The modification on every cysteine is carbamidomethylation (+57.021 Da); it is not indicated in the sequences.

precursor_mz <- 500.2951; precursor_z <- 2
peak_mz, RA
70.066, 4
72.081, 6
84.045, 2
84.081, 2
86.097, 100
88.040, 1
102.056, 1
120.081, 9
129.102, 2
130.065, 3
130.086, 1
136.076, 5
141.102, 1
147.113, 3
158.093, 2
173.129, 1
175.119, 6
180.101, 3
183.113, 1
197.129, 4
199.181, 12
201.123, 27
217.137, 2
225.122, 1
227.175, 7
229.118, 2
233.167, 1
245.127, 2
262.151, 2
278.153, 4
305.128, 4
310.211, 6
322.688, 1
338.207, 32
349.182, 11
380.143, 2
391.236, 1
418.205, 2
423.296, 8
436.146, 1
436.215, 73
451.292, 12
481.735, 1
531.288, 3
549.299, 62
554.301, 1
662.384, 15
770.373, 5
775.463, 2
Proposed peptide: [Gln->pyro-Glu]-QLLLLSSSR (confidence 99%)
Precursor mass error: -0.4 ppm; Bonds covered: 7 of 8; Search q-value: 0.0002; Protein: dipeptidase E (PSYICH_LOCUS7391, A0A9P0GC91); Residues: 18-26; Organism: Psylliodes chrysocephalus; Order taken from the database: Q1-L2
Ions assigned:
84.045,a1
86.097,imm(L/I)
158.093,y1-NH3
173.129,LS-CO internal
175.119,y1
183.113,LS-H2O internal
197.129,a2
199.181,LL-CO internal
201.123,LS internal
225.122,b2
227.175,LL internal
245.127,y2-NH3
262.151,y2
310.211,a3
322.688,y6-H2O++
338.207,b3
349.182,y3
418.205,y4-H2O
423.296,a4
436.215,y4
451.292,b4
531.288,y5-H2O
549.299,y5
662.384,y6
775.463,y7

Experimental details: The sample was taken from Psylliodes chrysocephalus. Experimental condition: material: whole body, adult females (pool of 4). Digest: trypsin. The instrument in this experiment was Q Exactive; ions were fragmented by HCD.